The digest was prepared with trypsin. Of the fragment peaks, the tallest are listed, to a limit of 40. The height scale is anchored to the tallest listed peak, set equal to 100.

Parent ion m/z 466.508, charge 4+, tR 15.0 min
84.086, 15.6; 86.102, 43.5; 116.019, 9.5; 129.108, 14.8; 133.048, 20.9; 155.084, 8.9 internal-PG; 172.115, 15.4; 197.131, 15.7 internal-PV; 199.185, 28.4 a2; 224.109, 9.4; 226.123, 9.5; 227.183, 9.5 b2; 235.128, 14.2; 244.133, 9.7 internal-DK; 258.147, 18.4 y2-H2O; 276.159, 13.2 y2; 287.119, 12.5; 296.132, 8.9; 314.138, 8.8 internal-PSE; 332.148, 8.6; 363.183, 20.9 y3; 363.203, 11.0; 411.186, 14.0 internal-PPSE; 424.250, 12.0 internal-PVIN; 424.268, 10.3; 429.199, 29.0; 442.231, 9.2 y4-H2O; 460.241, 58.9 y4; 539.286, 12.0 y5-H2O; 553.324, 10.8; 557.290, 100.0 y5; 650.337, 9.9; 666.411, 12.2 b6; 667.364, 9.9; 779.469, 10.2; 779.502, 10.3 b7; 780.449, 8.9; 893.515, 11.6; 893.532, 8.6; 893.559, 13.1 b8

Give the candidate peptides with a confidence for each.
IIDKPVINVPGC[+57.0215]PPSEK
Estimated probability: 99%

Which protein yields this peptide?
Ni/Fe hydrogenase (AA973_03450, A0A1A9H947, Helicobacter pylori), residues 207 to 223 (other genes whose proteins hold it: 30).